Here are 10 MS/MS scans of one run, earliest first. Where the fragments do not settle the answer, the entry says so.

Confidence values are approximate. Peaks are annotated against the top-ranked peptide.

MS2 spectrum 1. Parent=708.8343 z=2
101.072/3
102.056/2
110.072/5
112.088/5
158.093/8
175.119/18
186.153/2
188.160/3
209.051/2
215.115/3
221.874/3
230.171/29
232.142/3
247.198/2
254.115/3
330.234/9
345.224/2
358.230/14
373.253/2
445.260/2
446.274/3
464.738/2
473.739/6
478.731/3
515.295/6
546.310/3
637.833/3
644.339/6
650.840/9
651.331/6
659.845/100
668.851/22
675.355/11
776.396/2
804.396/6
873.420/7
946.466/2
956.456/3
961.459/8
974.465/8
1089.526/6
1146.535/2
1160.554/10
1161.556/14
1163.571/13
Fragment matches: 101.072 Imm-Q; 102.056 Imm-E; 112.088 Imm-R-NH3; 158.093 y1-NH3; 175.119 y1; 215.115 y2-NH3; 230.171 tag ion; 232.142 y2; 330.234 a1; 345.224 y3; 358.230 b1; 445.260 b2; 446.274 y4; 515.295 y5-H3PO4; 546.310 b3; 644.339 y6-H3PO4; 659.845 prec-H3PO4++; 675.355 b4; 776.396 a5; 804.396 b5; 873.420 b6-H3PO4; 961.459 y9-H3PO4; 974.465 b7-H3PO4
Best match: [+229.1629]-QSTEES[+79.9663]TIGR (98%)

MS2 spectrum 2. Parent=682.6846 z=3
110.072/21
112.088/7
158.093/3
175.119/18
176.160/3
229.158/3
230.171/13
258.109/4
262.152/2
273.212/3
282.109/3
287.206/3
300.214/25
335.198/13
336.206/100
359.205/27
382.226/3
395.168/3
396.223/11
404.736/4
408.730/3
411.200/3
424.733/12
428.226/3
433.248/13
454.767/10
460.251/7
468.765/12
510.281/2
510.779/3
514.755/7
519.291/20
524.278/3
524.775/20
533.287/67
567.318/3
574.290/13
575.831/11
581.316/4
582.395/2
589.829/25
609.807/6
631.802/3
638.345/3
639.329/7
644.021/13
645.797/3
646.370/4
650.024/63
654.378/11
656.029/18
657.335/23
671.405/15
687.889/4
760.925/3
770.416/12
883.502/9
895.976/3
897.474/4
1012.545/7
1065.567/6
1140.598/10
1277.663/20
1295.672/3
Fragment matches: 110.072 Imm-H; 112.088 Imm-R-NH3; 158.093 y1-NH3; 175.119 y1; 229.158 b2++; 230.171 tag ion; 258.109 internal-GAE; 262.152 y2; 273.212 a1; 336.206 b4++; 359.205 y3; 395.168 internal-HGAE; 396.223 b5-NH3++; 404.736 b5++; 424.733 b6-NH3++; 428.226 y4-H3PO4; 433.248 b6++; 460.251 b7-NH3++; 468.765 b7++; 524.278 b8-H2O++; 524.775 b8-NH3++; 533.287 b8++; 581.316 b9-NH3++; 589.829 b9++; 646.370 b10++; 650.024 prec-H3PO4+++; 654.378 b4-NH3; 657.335 y6-H3PO4; 671.405 b4; 687.889 b11-H2O++; 760.925 b12++; 770.416 y7-H3PO4; 883.502 y8-H3PO4; 1012.545 y9-H3PO4; 1065.567 b8; 1140.598 y11-H3PO4; 1277.663 y12-H3PO4
Best match: [+229.1629]-ARVDHGAEIITQS[+79.9663]PSR (75%); [+229.1629]-ARVDHGAEIIT[+79.9663]QSPSR (25%)

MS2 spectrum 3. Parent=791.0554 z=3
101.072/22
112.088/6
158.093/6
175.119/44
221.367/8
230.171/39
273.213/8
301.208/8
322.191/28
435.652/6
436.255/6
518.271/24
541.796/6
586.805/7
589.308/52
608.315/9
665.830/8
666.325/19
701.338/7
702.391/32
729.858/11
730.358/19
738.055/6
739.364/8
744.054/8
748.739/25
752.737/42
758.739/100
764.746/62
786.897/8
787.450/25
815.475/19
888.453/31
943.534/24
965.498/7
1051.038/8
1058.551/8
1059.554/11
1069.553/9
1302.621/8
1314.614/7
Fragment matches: 101.072 Imm-Q; 112.088 Imm-R-NH3; 158.093 y1-NH3; 175.119 y1; 230.171 tag ion; 322.191 b4-H3PO4++; 518.271 y5; 589.308 y6; 608.315 b9-H3PO4++; 665.830 b10-H3PO4++; 702.391 y7; 729.858 b11-H3PO4++; 730.358 b11-H3PO4++ isotope; 815.475 y8; 943.534 y9; 1302.621 y12
Best match: [+229.1629]-SRTS[+79.9663]VQTEDDQLIAGQSAR (55%); [+229.1629]-SRT[+79.9663]SVQTEDDQLIAGQSAR (20%); [+229.1629]-S[+79.9663]RTSVQTEDDQLIAGQSAR (20%)

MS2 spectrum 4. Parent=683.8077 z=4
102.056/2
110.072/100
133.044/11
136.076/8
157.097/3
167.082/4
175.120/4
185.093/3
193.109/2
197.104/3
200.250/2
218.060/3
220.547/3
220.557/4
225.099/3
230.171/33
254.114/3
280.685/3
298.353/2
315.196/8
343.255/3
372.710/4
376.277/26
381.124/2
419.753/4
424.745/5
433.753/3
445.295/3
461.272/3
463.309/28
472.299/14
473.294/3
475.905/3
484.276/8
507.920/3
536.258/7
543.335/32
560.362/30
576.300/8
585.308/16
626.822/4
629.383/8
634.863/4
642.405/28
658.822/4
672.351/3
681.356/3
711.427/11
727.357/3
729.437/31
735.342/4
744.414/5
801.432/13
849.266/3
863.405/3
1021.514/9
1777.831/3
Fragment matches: 102.056 Imm-E; 110.072 Imm-H; 133.044 Imm-C(cam); 136.076 Imm-Y; 157.097 internal-PS-CO; 167.082 internal-PS-H2O; 185.093 internal-PS; 197.104 internal-SH-CO; 218.060 internal-C[+57.0215]G; 225.099 internal-SH; 230.171 tag ion; 280.685 y3++; 315.196 y4-H3PO4++; 343.255 b1; 372.710 y5-H3PO4++; 376.277 y1; 381.124 internal-C[+57.0215]GY; 424.745 b6-H2O++; 433.753 b6++; 445.295 y2-H2O; 463.309 y2; 472.299 b2; 484.276 b7++; 543.335 b3; 560.362 y3; 576.300 b9-H2O++; 585.308 b9++; 629.383 y4-H3PO4; 642.405 b4; 658.822 b10++; 711.427 b5-H2O; 727.357 y4; 729.437 b5; 744.414 y5-H3PO4; 801.432 y6-H3PO4; 1021.514 y8-H3PO4
Best match: [+229.1629]-LEAVSHTSDM[+15.9949]HC[+57.0215]GYGDS[+79.9663]PSK[+229.1629] (99%)

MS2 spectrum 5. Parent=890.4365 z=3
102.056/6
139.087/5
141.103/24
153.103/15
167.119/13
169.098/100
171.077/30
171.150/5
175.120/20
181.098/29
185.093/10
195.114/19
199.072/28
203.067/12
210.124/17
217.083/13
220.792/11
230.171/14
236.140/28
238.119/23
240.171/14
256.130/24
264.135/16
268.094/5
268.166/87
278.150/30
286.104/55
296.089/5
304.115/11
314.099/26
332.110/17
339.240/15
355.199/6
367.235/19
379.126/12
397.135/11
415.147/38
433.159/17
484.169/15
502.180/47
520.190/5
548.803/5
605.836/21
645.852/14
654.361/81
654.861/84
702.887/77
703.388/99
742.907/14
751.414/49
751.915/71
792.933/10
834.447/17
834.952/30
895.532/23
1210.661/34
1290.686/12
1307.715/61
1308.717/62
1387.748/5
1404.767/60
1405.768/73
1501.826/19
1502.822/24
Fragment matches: 102.056 a1; 175.120 y1; 199.072 b2-H2O; 217.083 b2; 230.171 tag ion; 238.119 internal-SPA-H2O; 256.130 internal-SPA; 268.166 internal-PAV; 304.115 a3; 314.099 b3-H2O; 332.110 b3; 355.199 internal-SPAV; 367.235 internal-PAVV; 415.147 b4-H2O; 433.159 b4; 502.180 b5-H2O; 520.190 b5; 605.836 y8++; 645.852 y9-NH3++; 654.361 y9++; 654.861 y9++ isotope; 702.887 y10++; 703.388 y10++ isotope; 742.907 y11-NH3++; 751.414 y11++; 751.915 y11++ isotope; 792.933 y12-H3PO4++; 895.532 y5; 1210.661 y8; 1290.686 y9-NH3; 1307.715 y9; 1308.717 y9 isotope; 1387.748 y10-NH3; 1404.767 y10; 1405.768 y10 isotope; 1501.826 y11; 1502.822 y11 isotope
Best match: [+42.0106]-SSDTSPAVVTT[+79.9663]PPPPSMPHK[+229.1629]ER (90%); [+42.0106]-SSDTSPAVVT[+79.9663]TPPPPSMPHK[+229.1629]ER (5%)

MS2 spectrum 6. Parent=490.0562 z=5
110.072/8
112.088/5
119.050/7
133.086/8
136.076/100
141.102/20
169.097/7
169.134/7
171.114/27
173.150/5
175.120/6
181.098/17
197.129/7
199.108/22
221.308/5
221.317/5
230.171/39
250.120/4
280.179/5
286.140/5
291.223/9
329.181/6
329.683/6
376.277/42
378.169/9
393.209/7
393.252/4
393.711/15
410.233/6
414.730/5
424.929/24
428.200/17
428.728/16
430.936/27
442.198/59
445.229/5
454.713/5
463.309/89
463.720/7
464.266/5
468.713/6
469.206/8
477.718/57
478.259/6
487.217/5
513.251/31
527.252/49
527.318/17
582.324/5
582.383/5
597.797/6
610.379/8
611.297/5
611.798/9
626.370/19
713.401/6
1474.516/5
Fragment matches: 112.088 Imm-R-NH3; 136.076 Imm-Y; 141.102 internal-PA-CO; 169.097 internal-PA; 169.134 internal-VP-CO; 171.114 internal-AV; 181.098 internal-PT-H2O; 197.129 internal-VP; 199.108 internal-PT; 230.171 tag ion; 286.140 internal-PTS; 329.181 b4-H3PO4++; 376.277 y1; 378.169 b4++; 393.209 b5-H3PO4++; 428.728 b6-H3PO4++; 442.198 b5++; 463.309 y2; 468.713 b6-H2O++; 469.206 b6-NH3++; 477.718 b6++; 478.259 b7-H3PO4++; 487.217 internal-PTSNS; 527.252 b7++; 611.297 b9++; 626.370 y3; 713.401 y4
Best match: [+229.1629]-RSS[+79.9663]DQAVPAIPTSNSYSK[+229.1629] (55%); [+229.1629]-RS[+79.9663]SDQAVPAIPTSNSYSK[+229.1629] (45%)

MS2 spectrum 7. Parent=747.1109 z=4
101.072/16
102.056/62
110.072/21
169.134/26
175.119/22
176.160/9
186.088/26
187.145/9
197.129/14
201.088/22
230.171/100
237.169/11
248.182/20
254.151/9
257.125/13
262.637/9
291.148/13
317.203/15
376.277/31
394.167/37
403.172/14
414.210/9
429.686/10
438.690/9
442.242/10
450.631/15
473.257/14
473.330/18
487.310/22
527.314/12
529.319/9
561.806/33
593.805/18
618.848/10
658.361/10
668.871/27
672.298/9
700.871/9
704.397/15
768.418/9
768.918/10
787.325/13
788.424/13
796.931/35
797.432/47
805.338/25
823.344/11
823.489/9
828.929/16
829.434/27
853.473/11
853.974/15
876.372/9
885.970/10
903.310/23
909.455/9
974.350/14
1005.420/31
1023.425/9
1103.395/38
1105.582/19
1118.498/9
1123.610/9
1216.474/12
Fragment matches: 101.072 Imm-Q; 102.056 Imm-E; 175.119 y1; 230.171 tag ion; 254.151 internal-PVG; 257.125 internal-GQA; 317.203 b1; 442.242 y4-CH4SO; 473.257 b3-H3PO4; 561.806 y11-CH4SO++; 593.805 y11++; 668.871 y13-CH4SO++; 700.871 y13++; 796.931 y16-CH4SO++; 797.432 y16-CH4SO++ isotope; 805.338 b6-H3PO4; 828.929 y16++; 829.434 y16++ isotope; 876.372 b7-H3PO4; 903.310 b6; 974.350 b7; 1005.420 b8-H3PO4; 1103.395 b8; 1118.498 b9-H3PO4; 1216.474 b9
Best match: [+229.1629]-SSS[+79.9663]C[+57.0215]GDAELLGQATLPVGSPSRPM[+15.9949]SR (45%); [+229.1629]-SS[+79.9663]SC[+57.0215]GDAELLGQATLPVGSPSRPM[+15.9949]SR (40%)

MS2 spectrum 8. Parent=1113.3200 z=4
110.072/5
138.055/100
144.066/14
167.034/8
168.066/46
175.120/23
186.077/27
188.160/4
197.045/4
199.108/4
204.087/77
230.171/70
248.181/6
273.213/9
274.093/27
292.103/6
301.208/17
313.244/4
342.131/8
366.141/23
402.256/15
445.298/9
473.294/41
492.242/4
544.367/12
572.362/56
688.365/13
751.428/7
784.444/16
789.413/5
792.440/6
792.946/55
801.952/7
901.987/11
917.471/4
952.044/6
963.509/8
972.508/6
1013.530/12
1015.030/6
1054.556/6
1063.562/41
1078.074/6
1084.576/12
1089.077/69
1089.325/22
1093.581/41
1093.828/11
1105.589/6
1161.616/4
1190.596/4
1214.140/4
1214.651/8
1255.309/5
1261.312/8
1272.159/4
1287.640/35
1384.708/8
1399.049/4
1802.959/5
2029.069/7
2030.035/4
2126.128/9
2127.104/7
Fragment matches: 175.120 y1; 230.171 tag ion; 273.213 a1; 301.208 b1; 342.131 internal-PED; 402.256 b2; 445.298 a3; 473.294 b3; 492.242 y4; 544.367 a4; 572.362 b4; 688.365 y6; 751.428 b10++; 784.444 b6; 789.413 y7; 792.946 b11-H3PO4++; 901.987 y14++; 917.471 y8; 963.509 b14-H3PO4++; 1013.530 y9-NH3; 1015.030 y16++; 1054.556 y17-H2O++; 1063.562 y17++; 1190.596 y10; 1214.140 y20++; 1214.651 y20++ isotope; 1287.640 y11; 1384.708 y23++; 1802.959 y14; 2029.069 y16; 2126.128 y17
Best match: [+229.1629]-ATAVPDSLC[+57.0215]K[+229.1629]T[+79.9663]PEDISTPPEGTK[+229.1629]PC[+57.0215]LQTPVTSER (60%); [+229.1629]-ATAVPDS[+79.9663]LC[+57.0215]K[+229.1629]TPEDISTPPEGTK[+229.1629]PC[+57.0215]LQTPVTSER (35%)

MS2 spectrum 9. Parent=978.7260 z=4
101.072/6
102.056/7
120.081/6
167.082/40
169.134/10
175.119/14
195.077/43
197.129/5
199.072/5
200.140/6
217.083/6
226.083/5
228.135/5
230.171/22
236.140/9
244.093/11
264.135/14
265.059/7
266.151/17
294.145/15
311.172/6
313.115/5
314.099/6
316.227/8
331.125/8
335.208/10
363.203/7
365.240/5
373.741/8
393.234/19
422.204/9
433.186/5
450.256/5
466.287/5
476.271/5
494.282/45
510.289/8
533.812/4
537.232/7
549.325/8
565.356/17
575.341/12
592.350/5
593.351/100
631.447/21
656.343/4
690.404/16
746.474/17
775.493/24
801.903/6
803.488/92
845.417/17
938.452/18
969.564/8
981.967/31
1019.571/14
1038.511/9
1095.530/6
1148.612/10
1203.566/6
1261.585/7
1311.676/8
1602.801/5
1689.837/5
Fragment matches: 101.072 Imm-Q; 102.056 Imm-E; 120.081 Imm-F; 169.134 internal-VP-CO; 175.119 y1; 197.129 internal-VP; 199.072 internal-SE-H2O; 200.140 internal-VQ-CO; 217.083 internal-SE; 228.135 internal-VQ; 230.171 tag ion; 244.093 internal-QD; 265.059 internal-PS[+79.9663]; 313.115 internal-QDS-H2O; 316.227 y3++; 331.125 internal-QDS; 365.240 a1; 373.741 y4++; 393.234 b1; 466.287 a2; 476.271 b2-H2O; 494.282 b2; 510.289 y7++; 565.356 a3; 575.341 b3-H2O; 593.351 b3; 631.447 y3; 656.343 y9++; 690.404 b4; 746.474 y4; 775.493 a5; 801.903 y12++; 803.488 b5; 845.417 y13++; 938.452 y15++; 969.564 b7-H3PO4; 981.967 y16++; 1019.571 y7; 1038.511 y17++; 1095.530 y18++; 1148.612 y8; 1203.566 y20++; 1311.676 y9; 1602.801 y12; 1689.837 y13
Best match: [+229.1629]-YTVPLPS[+79.9663]PVQDSENLSGESGSFYEGTDDK[+229.1629]VR (98%)

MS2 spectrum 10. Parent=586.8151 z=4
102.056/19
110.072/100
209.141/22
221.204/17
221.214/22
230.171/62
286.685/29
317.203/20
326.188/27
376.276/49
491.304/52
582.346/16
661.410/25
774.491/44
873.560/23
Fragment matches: 102.056 Imm-E; 110.072 Imm-H; 230.171 tag ion; 317.203 b1; 376.276 y1; 491.304 y2; 661.410 y4; 774.491 y5; 873.560 y6
Best match: [+229.1629]-SLS[+79.9663]TSGESLYHVLGLDK[+229.1629] (25%); [+229.1629]-SLSTS[+79.9663]GESLYHVLGLDK[+229.1629] (15%); [+229.1629]-SLSTSGES[+79.9663]LYHVLGLDK[+229.1629] (15%); [+229.1629]-SLST[+79.9663]SGESLYHVLGLDK[+229.1629] (15%)

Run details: Source organism: Mus musculus. Phosphoproteomics of mouse models of neurodegeneration (CK-p25, 5XFAD, Tau P301S) in hippocampus and cortex, compared with wild-type or control mice. TMT-multiplexed peptides were enriched for phosphotyrosine, MAPK/CDK substrate motifs or global phosphopeptides. Conditions of this sample: method: TMT labelled, phosphopeptide enrichment, LC-MS/MS. The protease here was trypsin. The method of fragmentation was HCD.